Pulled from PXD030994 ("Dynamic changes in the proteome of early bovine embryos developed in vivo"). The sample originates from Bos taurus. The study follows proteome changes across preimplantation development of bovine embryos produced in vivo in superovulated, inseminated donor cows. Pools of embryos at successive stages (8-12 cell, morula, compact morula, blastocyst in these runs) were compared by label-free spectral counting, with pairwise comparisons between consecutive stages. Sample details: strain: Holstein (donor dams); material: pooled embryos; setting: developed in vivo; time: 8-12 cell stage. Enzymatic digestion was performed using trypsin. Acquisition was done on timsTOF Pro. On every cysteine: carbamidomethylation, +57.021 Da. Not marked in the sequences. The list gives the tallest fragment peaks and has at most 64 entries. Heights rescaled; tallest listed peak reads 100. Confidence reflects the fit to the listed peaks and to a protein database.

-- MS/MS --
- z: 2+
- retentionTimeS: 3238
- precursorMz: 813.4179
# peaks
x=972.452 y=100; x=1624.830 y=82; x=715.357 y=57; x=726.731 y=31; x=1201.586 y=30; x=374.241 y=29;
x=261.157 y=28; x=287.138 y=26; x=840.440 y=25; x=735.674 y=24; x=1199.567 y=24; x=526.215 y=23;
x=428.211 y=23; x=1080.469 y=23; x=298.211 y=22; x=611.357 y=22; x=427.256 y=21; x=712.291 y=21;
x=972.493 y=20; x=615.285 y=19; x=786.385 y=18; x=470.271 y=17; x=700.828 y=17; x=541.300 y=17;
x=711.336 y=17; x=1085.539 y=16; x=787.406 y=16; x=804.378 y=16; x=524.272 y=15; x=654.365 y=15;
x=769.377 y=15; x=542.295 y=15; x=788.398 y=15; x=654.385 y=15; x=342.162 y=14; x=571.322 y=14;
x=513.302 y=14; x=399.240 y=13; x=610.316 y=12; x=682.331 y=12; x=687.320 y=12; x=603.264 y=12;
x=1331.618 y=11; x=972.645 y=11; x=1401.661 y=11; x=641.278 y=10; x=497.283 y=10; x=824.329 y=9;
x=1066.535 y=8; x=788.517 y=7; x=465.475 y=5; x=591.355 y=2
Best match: ILAENLGEAPEDLNK 99%
Mods: none
Molecular formula: C70H116N18O26
Calculated mass: 1624.8308 Da
Explained intensity: 41%
Bonds covered: 8 of 14
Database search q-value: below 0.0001
Protein match: Vacuolar protein sorting 13 homolog C (VPS13C, E1BPX1)
Protein positions: 1366-1380
Taxon: Bos taurus
Precursor neutral mass: 1624.821 Da
Stretches of unproven order: I1-A3, G7-E8, P10-D12, N14-K15
Fragment matches: 261.157 = y2+, 374.241 = y3+, 715.357 = y6+, 786.385 = y7+, 972.452 = y9+, 1085.539 = y10+, 1199.567 = y11+, 298.211 = b3+, 427.256 = b4+, 541.300 = b5+, 654.385 = b6+, 840.440 = b8+, 769.377 = y7-NH3+, 524.272 = b5-NH3+, 513.302 = a5+, 428.211 = internal-LAEN